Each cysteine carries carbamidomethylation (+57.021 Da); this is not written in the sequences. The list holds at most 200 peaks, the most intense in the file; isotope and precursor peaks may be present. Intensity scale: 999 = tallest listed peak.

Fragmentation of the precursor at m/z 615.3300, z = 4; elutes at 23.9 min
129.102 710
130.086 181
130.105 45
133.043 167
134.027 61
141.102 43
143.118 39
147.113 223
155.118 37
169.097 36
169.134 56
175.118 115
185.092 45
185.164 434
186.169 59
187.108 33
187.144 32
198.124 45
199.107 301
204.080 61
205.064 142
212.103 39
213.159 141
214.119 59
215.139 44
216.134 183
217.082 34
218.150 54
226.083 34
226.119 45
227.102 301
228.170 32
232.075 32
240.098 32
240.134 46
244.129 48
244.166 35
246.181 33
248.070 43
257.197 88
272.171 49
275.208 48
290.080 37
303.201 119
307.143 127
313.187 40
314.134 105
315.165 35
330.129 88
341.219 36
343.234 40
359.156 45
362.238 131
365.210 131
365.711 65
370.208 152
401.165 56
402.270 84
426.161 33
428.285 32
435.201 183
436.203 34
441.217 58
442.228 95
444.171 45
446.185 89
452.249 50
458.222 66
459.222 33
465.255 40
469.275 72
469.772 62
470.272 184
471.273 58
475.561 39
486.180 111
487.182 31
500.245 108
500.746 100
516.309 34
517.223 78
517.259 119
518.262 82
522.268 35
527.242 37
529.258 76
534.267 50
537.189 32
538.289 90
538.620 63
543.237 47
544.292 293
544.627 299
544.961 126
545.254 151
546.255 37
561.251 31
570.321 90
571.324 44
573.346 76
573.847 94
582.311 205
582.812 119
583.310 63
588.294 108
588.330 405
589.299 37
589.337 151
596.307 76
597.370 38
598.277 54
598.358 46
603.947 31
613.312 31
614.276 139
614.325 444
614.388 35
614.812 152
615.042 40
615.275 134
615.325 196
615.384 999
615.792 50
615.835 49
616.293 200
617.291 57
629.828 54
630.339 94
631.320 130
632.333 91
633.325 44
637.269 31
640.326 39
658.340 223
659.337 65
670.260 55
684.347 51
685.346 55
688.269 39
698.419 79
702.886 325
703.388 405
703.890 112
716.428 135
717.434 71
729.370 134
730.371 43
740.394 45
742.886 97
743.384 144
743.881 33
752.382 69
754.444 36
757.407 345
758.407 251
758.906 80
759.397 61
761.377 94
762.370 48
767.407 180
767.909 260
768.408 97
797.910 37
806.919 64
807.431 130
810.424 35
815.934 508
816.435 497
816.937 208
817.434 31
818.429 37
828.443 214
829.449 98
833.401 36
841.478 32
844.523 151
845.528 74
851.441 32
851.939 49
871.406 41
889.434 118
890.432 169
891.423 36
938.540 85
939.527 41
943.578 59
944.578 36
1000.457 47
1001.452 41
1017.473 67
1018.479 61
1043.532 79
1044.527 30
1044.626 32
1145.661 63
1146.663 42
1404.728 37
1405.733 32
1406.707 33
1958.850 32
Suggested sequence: VLSKDDVAPESGDTTVKKPESKK (almost certain)
Modifications: none; Calculated mass: 2457.2962 Da; Precursor error: -2.2 ppm
Assignments: 129.102 y1-H2O+; 815.934 y15++; 816.435 y15++ 13C; 185.164 a2+; 588.330 y5+; 703.388 y13++ 13C; 757.407 b7+; 702.886 y13++; 544.627 y15+++ 13C; 544.292 y15+++; 767.909 y14++ 13C; 758.407 b7+ 13C; 147.113 y1+; 658.340 b6+; 828.443 b8+; 816.937 y15++ 13C2; 130.086 y1-NH3+; 767.407 y14++; 589.337 y5+ 13C; 844.523 y7+; 213.159 b2+; 716.428 y6+; 362.238 y3+; 544.961 y15+++ 13C2; 703.890 y13++ 13C2; 486.180 internal-PESGD; 314.134 internal-PES; 829.449 b8+ 13C; 768.408 y14++ 13C2; 442.228 internal-KPES; 630.339 a6+; 573.847 y10++ 13C; 570.321 y5-H2O+; 446.185 internal-SKDD; 257.197 y2-H2O+; 330.129 internal-DDV; 698.419 y6-H2O+; 573.346 y10++; 845.528 y7+ 13C; 717.434 y6+ 13C; 458.222 internal-KDDV; 186.169 a2+ 13C; 401.165 internal-DDVA; 275.208 y2+; 130.105 y1-H2O+ 13C; 359.156 internal-KDD; 571.324 y5-H2O+ 13C; 640.326 b6-H2O+; 459.222 internal-KDDV 13C; 428.285 b4+; 817.434 y15++ 13C3; 487.182 internal-PESGD 13C

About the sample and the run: Sampled organism(s): Homo sapiens. Sample conditions: clinical group: histologically normal; time: fetal; material: liver; extract: basic reversed-phase peptide fractionation; method: basic reversed-phase fractionation, LTQ Orbitrap Elite; fraction: 35. Fragmentation technique: HCD.